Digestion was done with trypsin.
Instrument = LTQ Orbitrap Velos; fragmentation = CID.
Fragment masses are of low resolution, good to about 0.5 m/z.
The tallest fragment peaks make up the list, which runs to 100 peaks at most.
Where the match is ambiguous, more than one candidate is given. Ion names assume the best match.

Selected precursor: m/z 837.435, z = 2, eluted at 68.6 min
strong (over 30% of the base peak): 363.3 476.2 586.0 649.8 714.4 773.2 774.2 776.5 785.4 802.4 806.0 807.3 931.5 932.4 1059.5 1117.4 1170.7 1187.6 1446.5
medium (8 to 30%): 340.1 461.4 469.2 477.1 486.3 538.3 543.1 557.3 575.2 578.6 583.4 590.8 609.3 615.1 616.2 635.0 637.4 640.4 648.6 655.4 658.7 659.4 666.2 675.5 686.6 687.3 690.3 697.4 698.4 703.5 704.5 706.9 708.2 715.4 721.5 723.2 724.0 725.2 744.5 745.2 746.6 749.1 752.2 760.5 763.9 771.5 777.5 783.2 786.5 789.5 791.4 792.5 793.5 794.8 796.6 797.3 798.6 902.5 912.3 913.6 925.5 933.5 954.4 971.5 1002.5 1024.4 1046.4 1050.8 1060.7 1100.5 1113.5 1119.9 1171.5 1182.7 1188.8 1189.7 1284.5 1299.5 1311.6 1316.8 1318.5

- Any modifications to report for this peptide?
  None to report.

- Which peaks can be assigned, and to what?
  y_3	363.3
y_4	476.2
y_5	575.2
y_6	703.5
y_8	931.5
y_9	1059.5
y_10	1187.6
y_11	1316.8
y_13^2	773.2
b_5	615.1
b_8	971.5
b_11	1311.6
y_5-H2O	557.3
b_3-H2O	340.1
b_4-H2O	469.2
b_8-NH3	954.4
y_8 isotope	932.4
y_9 isotope	1060.7
y_10 isotope	1188.8

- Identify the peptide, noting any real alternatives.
  EVEEQKVEQVLSEK
Match confidence: 0.98

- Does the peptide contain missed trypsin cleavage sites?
  Cleavage did not occur after K6; the total is 1.

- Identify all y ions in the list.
  y3, y4, y5, y6, y8, y9, y10, y11 and y13.

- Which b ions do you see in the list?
  b5, b8 and b11.